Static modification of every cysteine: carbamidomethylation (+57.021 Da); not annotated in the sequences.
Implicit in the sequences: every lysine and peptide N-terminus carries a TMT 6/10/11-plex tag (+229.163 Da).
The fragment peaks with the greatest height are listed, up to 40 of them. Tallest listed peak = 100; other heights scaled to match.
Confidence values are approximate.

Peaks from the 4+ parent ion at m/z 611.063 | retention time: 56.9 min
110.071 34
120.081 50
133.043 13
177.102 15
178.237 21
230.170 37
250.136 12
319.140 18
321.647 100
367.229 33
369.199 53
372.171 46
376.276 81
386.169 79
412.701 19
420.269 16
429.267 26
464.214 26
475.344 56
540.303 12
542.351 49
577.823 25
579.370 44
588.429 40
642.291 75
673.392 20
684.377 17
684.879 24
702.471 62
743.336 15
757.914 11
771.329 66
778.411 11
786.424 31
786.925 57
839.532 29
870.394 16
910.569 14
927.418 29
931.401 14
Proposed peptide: HCDEVGFNVDEAHNIVK
Confidence in the match: near certain, 99%
Elemental formula: C100[13C]8H167N27[15N]2O33S | Matched intensity: 75% | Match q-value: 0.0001 | Neutral mass: 2440.223 Da
Peak labels:
  376.276 y1 +K
  475.344 y2 +V
  588.429 y3 +I
  702.471 y4 +N
  839.532 y5 +H
  420.269 y5^2+
  910.569 y6 +A
  577.823 y8^2+ +DE
  684.377 y10^2+ +NV
  757.914 y11^2+ +F
  786.424 y12^2+ +G
  367.229 b1 +H
  642.291 b3 +CD
  321.647 b3^2+
  771.329 b4 +E
  386.169 b4^2+
  870.394 b5 +V
  927.418 b6 +G
  464.214 b6^2+
  743.336 a4
  319.140 int(GFN)
  110.071 H immonium
  120.081 F immonium
  133.043 C(cam) immonium
  230.170 cleaved tag
  684.879 y10^2+ isotope
  786.925 y12^2+ isotope

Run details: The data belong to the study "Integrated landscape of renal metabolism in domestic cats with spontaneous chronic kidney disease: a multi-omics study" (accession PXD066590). organism=Felis catus. Tissue bead-beaten in RIPA, spiked with beta-lactoglobulin, reduced, alkylated, acetone precipitated, trypsin/Lys-C digested, TMT 6-plex labelled, pooled, RP and SCX cleaned; nanoLC-MS/MS on Orbitrap Fusion Lumos, three injections per TMT set. The sample: material: kidney medulla. enzyme=trypsin. Instrument = Orbitrap Fusion Lumos.